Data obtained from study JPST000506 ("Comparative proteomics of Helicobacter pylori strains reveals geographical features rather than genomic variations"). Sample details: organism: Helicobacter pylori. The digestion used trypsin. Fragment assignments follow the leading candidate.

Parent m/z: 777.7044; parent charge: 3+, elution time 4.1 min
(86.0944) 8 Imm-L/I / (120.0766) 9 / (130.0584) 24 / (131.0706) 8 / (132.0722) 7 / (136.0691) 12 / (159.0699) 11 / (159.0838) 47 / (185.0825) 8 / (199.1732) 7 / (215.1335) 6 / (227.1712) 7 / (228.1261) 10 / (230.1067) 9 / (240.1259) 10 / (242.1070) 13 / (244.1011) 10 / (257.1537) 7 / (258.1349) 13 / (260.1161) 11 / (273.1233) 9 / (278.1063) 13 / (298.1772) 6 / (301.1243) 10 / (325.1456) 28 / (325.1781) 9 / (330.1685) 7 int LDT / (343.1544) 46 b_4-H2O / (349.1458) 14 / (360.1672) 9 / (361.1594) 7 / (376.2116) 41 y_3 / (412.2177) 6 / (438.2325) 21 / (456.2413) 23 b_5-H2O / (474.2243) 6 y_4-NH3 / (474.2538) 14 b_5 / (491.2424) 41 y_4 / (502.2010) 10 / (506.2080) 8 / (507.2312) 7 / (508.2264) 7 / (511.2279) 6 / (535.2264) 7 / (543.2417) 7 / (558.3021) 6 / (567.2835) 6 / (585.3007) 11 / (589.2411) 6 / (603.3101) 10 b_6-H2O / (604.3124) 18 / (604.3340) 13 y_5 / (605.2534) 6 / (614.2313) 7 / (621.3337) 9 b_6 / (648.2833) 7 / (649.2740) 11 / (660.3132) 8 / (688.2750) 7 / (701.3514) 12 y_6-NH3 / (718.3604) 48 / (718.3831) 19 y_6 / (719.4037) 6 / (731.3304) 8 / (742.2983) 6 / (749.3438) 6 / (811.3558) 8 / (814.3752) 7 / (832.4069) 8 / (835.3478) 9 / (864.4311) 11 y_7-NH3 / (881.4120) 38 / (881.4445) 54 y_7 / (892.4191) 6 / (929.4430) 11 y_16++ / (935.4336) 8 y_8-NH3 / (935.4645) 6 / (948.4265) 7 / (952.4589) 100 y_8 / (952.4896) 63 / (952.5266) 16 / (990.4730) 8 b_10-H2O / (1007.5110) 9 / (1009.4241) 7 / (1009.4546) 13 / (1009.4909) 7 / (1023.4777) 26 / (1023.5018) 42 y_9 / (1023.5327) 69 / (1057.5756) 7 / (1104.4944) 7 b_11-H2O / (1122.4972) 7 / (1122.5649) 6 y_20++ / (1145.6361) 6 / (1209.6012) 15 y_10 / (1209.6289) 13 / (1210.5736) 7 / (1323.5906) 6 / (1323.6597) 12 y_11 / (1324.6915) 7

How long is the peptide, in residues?
It has 21 residues.

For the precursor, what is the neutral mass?
From (m/z − 1.00728) × 3 we get 2330.091 Da.

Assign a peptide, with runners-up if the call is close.
SATTLFGSGWNWAAYNLDTQK, 0.99

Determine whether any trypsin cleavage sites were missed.
There are none.

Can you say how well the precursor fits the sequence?
The error is -2.3 ppm, given a calculated m/z of 777.7062.

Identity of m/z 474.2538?
You are looking at b_5 at m/z 474.2538, which corresponds to the first 5 residues (SATTL), charge 1+.